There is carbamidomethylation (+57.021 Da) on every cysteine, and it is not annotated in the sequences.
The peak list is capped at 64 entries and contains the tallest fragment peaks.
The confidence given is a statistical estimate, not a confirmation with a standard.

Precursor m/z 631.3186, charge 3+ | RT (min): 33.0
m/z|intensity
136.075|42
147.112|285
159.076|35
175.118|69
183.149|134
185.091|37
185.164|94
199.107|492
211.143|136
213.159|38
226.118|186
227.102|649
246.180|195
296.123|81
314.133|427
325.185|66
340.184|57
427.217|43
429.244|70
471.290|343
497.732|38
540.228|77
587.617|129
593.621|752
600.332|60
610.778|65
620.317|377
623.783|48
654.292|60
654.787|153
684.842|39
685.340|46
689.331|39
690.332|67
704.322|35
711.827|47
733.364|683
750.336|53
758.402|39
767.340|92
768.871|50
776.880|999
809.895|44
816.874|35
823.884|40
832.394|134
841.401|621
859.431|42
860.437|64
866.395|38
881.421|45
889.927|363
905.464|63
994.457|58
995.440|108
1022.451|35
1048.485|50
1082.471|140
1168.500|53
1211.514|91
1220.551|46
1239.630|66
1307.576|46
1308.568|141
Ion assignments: 147.112 y1 +K, 246.180 y2 +V, 471.290 y4 +PQ, 600.332 y5 +E, 1239.630 y10, 620.317 y10(2+), 684.842 y11(2+) +E, 733.364 y12(2+) +P, 776.880 y13(2+) +S, 841.401 y14(2+) +E, 889.927 y15(2+) +P, 593.621 y15(3+), 211.143 b2 +IP, 340.184 b3 +E, 427.217 b4 +S, 823.884 b14(2+), 832.394 y14-H2O(2+), 881.421 y15-NH3(2+), 183.149 a2, 185.091 int. SP, 199.107 int. PE-CO, 226.118 int. PQ, 227.102 int. PE, 296.123 int. PES-H2O, 314.133 int. PES, 325.185 int. PQV, 540.228 int. PESPE, 685.340 y11(2+) M+1
Best match: IPESPEPQREEEPQVK (99%)
Elemental formula: C81H130N22O30
Monoisotopic mass: 1890.9323 Da
Precursor error: +0.9 ppm
Intensity explained: 76%
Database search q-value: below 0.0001
Species: Sparus aurata

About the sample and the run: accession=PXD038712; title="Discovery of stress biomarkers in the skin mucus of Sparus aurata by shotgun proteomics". Sample from Sparus aurata. Gilthead seabream were exposed to mild and more intense levels of different stressors (overcrowding, repeated net-handling, hypoxia) in triplicate tanks, with four fish per tank sampled. Skin mucus proteomes were profiled by shotgun proteomics to find minimally invasive stress biomarkers and stress-related pathway changes. Experimental condition: material: skin mucus; treatment: hypoxia. The enzyme used for digestion was trypsin. Analysis was carried out on Q Exactive.